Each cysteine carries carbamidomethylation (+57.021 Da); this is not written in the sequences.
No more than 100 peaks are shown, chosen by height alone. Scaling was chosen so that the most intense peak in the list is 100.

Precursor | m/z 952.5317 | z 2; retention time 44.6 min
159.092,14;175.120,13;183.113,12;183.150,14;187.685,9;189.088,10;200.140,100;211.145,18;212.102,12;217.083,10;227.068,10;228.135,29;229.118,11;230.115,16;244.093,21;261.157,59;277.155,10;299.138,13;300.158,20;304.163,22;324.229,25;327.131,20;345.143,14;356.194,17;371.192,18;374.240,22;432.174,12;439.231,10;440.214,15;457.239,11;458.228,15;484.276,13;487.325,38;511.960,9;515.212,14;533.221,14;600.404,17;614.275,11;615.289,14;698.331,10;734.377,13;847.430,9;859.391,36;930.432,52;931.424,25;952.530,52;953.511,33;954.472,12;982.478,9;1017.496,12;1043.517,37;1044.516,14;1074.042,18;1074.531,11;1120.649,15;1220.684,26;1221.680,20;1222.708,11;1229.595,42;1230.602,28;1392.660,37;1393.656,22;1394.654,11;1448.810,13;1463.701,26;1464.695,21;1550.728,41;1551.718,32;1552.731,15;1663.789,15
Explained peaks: 200.140 a2, 228.135 b2, 261.157 y2, 327.131 int TNE-18, 345.143 int TNE, 356.194 b3, 374.240 y3, 439.231 b4-18, 440.214 b4-17, 457.239 b4, 458.228 int ITNE, 487.325 y4, 600.404 y5, 952.530 precursor^2, 1220.684 y10, 1221.680 y10+i
Candidates, best first:
1. NIQTNITNELYILINK - almost certain
PTMs: none | Intensity explained: 32% | Observed mass: 1903.049 Da

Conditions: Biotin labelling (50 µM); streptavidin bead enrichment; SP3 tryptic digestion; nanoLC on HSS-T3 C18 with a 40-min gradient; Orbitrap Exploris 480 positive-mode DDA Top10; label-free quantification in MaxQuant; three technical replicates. Experimental condition: organism: Plasmodium falciparum; strain: NF54; extract: streptavidin pull-down of biotinylated proteins; method: nanoLC-MS/MS Orbitrap Exploris 480 DDA positive mode. Protein digestion was performed with trypsin. Fragment ions were generated by HCD.